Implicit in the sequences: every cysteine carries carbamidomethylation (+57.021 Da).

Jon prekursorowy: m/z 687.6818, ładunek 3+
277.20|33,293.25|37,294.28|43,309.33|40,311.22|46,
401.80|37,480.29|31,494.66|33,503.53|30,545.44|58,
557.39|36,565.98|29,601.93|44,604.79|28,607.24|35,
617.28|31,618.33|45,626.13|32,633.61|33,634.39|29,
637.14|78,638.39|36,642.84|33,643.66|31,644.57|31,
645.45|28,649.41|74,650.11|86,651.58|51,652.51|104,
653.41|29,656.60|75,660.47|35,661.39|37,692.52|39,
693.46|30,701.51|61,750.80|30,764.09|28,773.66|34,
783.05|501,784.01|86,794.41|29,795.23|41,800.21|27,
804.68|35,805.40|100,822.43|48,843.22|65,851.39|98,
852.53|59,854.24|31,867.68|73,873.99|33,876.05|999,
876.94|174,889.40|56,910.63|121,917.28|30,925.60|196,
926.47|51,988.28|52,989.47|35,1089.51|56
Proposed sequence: NPVWYQALTHGLNEEQR[Label:13C(6)]
Probability correct: 0.99
Alternative assignments: -
Calculated monoisotopic mass: 2060.0171 Da
Precursor mass error: +3.1 ppm
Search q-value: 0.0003
From protein: Importin-7 (IPO7, O95373)
Species: Homo sapiens
Order not shown by the fragments: Q6-A7, T9-H10, L12-R17
Fragment matches: 794.41 -> y6, 851.39 -> y7, 1089.51 -> y9, 545.44 -> y9++, 601.93 -> y10++, 701.51 -> y12++, 783.05 -> y13++, 876.05 -> y14++, 925.60 -> y15++, 650.11 -> y16+++, 311.22 -> b3, 852.53 -> y7 isotope

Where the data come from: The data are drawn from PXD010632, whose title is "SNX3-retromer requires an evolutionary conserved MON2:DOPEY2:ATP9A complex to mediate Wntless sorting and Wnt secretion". Organism of origin: Homo sapiens. Conditions of this sample: strain: RPE-1; material: cell lysate; extract: GFP nanotrap immunoprecipitation; silac channels: GFP (light), GFP-SNX3 (medium), GFP-SNX12 (heavy). The protease used was trypsin. Measured on LTQ Orbitrap Velos (CID). Fragments were measured at unit resolution, so match them within 0.5 m/z.